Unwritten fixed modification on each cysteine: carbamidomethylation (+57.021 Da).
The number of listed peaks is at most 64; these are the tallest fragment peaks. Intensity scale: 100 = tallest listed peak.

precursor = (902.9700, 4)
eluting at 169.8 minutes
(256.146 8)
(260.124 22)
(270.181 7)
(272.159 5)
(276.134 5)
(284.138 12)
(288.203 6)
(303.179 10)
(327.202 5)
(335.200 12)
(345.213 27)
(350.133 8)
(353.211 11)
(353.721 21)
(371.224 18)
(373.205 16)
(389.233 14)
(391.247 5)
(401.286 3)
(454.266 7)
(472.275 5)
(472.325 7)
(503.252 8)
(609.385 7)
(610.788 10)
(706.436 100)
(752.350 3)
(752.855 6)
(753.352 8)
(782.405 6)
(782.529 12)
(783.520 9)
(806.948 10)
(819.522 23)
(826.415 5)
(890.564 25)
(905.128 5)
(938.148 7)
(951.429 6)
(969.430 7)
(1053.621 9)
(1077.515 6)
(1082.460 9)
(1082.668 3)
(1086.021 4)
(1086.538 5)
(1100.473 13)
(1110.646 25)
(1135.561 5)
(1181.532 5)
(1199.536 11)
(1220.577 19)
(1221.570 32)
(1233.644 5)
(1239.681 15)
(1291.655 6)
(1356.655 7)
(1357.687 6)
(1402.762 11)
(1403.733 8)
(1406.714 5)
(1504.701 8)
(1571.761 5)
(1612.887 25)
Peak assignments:
- y2, 288.203
- y3, 401.286
- y4, 472.325
- y5, 609.385
- y6, 706.436
- y6²⁺, 353.721
- y7, 819.522
- y8, 890.564
- y9, 1053.621
- y10, 1110.646
- y11, 1239.681
- y12, 1402.762
- y14, 1612.887
- y14²⁺, 806.948
- y6-NH3²⁺, 345.213
- y26-NH3²⁺, 1403.733
- internal TTG, 260.124
- internal GIV, 270.181
- internal TGI, 272.159
- internal YEG, 350.133
- internal PIYE, 503.252
Potential peptides: {"(+42.01)-ASGRTTGIVMDSGDGVTHIVPIYEGYALPHAILR": "90%"}
Modifications: acetylation on the N-terminus; Formula: C160H254N44O49S; Residues whose order the peaks leave open: A1-V20, P21-I22, L33-R34

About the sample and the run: Sample organism: Homo sapiens. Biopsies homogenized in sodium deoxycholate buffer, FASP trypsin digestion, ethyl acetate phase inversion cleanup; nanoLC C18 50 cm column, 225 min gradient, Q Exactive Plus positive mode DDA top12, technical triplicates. Recorded for this sample: material: colon mucosa biopsy (sigmoid); clinical group: ulcerative colitis (non-inflamed tissue); method: nanoLC C18, Q Exactive Plus, positive DDA, label-free. MS2 fragmentation method: HCD.